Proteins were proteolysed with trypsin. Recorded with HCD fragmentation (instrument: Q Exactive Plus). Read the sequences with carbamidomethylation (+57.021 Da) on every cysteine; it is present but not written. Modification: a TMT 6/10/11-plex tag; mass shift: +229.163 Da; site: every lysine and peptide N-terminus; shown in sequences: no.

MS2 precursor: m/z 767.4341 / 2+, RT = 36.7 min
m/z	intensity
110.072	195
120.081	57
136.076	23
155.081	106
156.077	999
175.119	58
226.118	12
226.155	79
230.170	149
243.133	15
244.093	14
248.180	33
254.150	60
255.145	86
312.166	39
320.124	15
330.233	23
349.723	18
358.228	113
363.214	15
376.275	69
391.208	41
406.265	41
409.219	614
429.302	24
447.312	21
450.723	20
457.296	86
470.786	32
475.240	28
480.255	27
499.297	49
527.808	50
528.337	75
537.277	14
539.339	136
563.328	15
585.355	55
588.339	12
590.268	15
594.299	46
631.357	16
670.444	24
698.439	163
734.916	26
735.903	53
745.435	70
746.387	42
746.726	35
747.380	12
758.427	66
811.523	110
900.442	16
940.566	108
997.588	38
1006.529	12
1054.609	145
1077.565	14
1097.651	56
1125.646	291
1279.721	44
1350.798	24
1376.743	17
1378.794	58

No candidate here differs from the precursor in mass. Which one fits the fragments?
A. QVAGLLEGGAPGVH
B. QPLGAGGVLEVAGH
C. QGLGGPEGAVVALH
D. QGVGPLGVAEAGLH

A (QVAGLLEGGAPGVH). Compare the matched b and y ions: 21 for A, 4 for B, 6 for C and 3 for D.

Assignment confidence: 99%
Fragment matches:
imm(H) 110.072
internal-PG 155.081
y1 156.077
internal-GAP 226.118
whole tag 230.170
internal-LE 243.133
internal-EGG 244.093
internal-PGV 254.150
y2 255.145
y3 312.166
a1 330.233
b1 358.228
y4-18 391.208
y4 409.219
a2 429.302
b2 457.296
y5 480.255
b3 528.337
y6 537.277
b4 585.355
y7 594.299
a5 670.444
b5 698.439
p-18^2 758.427
b6 811.523
b7 940.566
b8 997.588
y11 1006.529
b9 1054.609
y12 1077.565
a10 1097.651
b10 1125.646
b12 1279.721
a13 1350.798
b13 1378.794